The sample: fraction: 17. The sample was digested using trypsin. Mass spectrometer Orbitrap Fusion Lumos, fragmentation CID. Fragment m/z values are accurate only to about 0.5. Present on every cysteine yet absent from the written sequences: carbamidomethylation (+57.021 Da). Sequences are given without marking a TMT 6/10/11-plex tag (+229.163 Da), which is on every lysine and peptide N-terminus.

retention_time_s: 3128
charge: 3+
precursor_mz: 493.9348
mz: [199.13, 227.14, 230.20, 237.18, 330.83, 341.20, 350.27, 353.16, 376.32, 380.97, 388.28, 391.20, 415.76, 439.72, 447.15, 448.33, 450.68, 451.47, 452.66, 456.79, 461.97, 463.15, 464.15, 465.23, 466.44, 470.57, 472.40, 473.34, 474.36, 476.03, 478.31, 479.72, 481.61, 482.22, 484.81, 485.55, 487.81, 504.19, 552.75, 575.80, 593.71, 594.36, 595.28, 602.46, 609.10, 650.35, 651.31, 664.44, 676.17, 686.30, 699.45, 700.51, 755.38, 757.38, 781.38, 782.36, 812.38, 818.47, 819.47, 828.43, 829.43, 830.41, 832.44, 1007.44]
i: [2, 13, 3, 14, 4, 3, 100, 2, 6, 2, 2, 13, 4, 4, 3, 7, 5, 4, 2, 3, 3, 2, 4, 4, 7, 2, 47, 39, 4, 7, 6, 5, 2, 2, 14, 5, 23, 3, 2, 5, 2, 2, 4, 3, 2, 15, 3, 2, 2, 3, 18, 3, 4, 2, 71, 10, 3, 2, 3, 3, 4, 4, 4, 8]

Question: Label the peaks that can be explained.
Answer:
- y1 +K, 376.32
- y2 +P, 473.34
- y2^2, 237.18
- y3 +E, 602.46
- y4 +P, 699.45
- y4^2, 350.27
- y5 +M, 830.41
- y5^2, 415.76
- b3 +YQE, 650.35
- b4 +M, 781.38
- b4^2, 391.20
- b5^2 +P, 439.72
- b6 +E, 1007.44
- y2 13C, 474.36
- b3 13C, 651.31
- y4 13C, 700.51
- b4 13C, 782.36

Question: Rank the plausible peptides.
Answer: YQEMPEPK
Chance of being right: 98%
Close rivals: none close

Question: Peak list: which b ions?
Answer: b3, b4, b5 and b6.

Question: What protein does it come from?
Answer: Protein FAN (NSMAF, Q92636), residues 378 to 385.

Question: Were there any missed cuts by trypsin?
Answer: No, none.

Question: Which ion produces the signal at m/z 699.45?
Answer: The peak at m/z 699.45 is the ion y4, which here means the last 4 residues (PEPK), charge 1+.